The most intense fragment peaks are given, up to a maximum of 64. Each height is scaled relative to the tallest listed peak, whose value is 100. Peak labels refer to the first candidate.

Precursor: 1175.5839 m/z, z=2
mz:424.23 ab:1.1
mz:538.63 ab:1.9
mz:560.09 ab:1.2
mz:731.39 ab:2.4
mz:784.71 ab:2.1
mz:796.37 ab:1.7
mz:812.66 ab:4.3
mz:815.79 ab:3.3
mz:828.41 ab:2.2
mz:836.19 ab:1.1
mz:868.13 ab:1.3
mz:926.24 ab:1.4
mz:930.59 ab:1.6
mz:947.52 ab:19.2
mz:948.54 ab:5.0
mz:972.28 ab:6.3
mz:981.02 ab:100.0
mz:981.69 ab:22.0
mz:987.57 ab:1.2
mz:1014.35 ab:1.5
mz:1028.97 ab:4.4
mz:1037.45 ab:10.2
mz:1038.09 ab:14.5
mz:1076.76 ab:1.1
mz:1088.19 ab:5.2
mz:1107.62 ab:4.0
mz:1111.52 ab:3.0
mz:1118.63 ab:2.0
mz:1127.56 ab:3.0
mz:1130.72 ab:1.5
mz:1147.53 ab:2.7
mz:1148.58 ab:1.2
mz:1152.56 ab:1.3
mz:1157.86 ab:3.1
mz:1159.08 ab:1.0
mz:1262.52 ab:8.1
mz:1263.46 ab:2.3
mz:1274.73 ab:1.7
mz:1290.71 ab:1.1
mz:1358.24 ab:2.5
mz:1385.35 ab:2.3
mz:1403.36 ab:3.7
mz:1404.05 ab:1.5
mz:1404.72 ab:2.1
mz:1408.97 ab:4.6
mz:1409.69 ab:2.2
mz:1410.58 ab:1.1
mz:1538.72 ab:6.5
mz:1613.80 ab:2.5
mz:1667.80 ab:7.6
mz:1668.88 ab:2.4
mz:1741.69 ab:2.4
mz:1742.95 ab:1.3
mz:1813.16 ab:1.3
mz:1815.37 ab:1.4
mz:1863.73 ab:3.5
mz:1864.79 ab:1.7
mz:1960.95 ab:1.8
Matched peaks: 947.52 (y8), 1147.53 (y10), 1262.52 (y11), 1409.69 (y12), 1538.72 (y13), 1667.80 (y14), 1863.73 (y16), 981.02 (y17^2), 1037.45 (y18^2), 1403.36 (b12), 1613.80 (b14), 1741.69 (b15), 948.54 (y8 iso1), 1148.58 (y10 iso1), 1263.46 (y11 iso1), 1410.58 (y12 iso1), 1668.88 (y14 iso1), 1864.79 (y16 iso1)
Proposed peptide: FELPPVEEFDAEPLQAYVEK (confidence 0.99)
Elemental formula: C110H160N22O35
Share of listed intensity explained: 60%
Cleavages seen: 11 of 19
Protein match: Uncharacterized protein (Tb10.61.0540, Q387T8)
Residues: 205-224
Order taken from the database: F1-E2, P5-V6, A11-E12, P13-L14, A16-K20

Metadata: Organism(s): Trypanosoma brucei. Conditions of this sample: material: cell lysate; treatment: affinity pull-down with TbUMSBP2 bait; extract: high-salt eluate, SDS-PAGE gel band, tryptic digest. Protease: trypsin. The peptide ions were fragmented by CID; the mass spectrometer was LTQ Orbitrap. Fragments were measured at unit resolution, so match them within 0.5 m/z.